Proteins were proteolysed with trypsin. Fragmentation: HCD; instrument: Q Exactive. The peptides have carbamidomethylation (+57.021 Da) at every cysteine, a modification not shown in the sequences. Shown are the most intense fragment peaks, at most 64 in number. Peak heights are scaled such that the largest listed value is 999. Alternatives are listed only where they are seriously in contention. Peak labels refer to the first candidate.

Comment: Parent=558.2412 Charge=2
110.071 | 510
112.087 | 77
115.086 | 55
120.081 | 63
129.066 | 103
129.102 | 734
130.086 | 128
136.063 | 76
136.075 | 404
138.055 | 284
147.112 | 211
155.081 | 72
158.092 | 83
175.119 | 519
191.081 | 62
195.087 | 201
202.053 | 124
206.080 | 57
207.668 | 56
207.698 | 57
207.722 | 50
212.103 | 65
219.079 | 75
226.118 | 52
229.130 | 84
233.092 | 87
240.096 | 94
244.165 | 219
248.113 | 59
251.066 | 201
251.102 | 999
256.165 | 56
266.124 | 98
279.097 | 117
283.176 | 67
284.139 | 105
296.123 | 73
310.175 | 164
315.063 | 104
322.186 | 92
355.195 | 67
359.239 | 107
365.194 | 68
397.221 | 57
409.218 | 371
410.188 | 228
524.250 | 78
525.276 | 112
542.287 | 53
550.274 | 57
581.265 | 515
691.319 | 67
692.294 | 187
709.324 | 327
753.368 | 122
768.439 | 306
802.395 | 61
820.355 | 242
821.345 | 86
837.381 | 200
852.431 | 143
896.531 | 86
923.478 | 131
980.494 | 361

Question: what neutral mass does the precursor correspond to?
1114.468 Da. Working: subtract the proton mass 1.00728 from the m/z, then multiply by 2.

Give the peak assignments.
112.087 = imm(R-NH3); 120.081 = imm(F); 136.075 = imm(Y); 158.092 = y1-NH3; 175.119 = y1; 251.102 = a2; 279.097 = b2; 322.186 = y2; 409.218 = y3; 410.188 = y7-H2O 2+; 524.250 = y4; 581.265 = y5; 691.319 = y6-H2O; 692.294 = y6-NH3; 709.324 = y6; 820.355 = y7-NH3; 837.381 = y7

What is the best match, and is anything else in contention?
1. DYQQGDSFR (confidence 0.99)

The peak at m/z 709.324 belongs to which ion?
The ion observed at m/z 709.324 is y6. It represents the last 6 residues (QGDSFR), charge 1+.

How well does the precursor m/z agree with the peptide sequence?
The error is -0.1 ppm relative to the theoretical m/z of 558.2413.

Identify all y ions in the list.
y1, y2, y3, y4, y5, y6 and y7.

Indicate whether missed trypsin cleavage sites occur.
No.